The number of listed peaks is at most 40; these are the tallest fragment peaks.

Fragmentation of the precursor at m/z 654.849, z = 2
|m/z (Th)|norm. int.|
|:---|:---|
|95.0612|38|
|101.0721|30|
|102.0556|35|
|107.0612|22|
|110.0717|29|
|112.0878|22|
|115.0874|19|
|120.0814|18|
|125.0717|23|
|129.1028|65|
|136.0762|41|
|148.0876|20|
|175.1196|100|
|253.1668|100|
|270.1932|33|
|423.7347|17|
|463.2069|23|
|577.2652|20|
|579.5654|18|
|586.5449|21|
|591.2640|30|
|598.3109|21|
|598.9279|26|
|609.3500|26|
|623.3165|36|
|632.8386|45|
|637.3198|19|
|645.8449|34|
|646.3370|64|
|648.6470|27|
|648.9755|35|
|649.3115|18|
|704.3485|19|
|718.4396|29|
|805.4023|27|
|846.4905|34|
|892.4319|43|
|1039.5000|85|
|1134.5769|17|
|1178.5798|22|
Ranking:
* IRFSTIQC(cam)QR	99%
Mods: carbamidomethylation on C8
Molecular formula: C55H93N19O16S
Theoretical neutral mass: 1307.6768 Da
Matched intensity: 54%
Cleavages seen: 8 of 9
From protein: Myosin phosphatase Rho-interacting protein (Mprip, Q5SWZ5)
Organism: Mus musculus
Order not fixed by the main ion series: C8-Q9
Peak annotations: [(175.1196, "y1"), (253.1668, "b2-NH3"), (1039.5000, "y8"), (646.3370, "p-NH3^2"), (892.4319, "y7"), (846.4905, "b7"), (645.8449, "p-H2O^2"), (270.1932, "b2"), (591.2640, "y4"), (101.0721, "imm(Q)"), (805.4023, "y6"), (463.2069, "y3"), (1178.5798, "y9-NH3"), (112.0878, "imm(R-NH3)"), (598.3109, "y9^2"), (704.3485, "y5"), (120.0814, "imm(F)"), (1134.5769, "b9")]

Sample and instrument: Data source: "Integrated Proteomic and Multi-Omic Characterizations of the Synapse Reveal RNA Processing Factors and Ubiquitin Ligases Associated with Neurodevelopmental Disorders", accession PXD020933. The study's record names Homo sapiens and Mus musculus. The study maps the composition of the excitatory synapse by proteomics of postsynaptic density (PSD) preparations from human iPSC-derived induced neurons and third-trimester fetal human cortex. It also maps the interactors of the neurodevelopmental disorder proteins CUL3 and DDX3X by immunoprecipitation from adult mouse cortex, with IgG as control. Proteolysis: trypsin. Instrument: Q Exactive, HCD.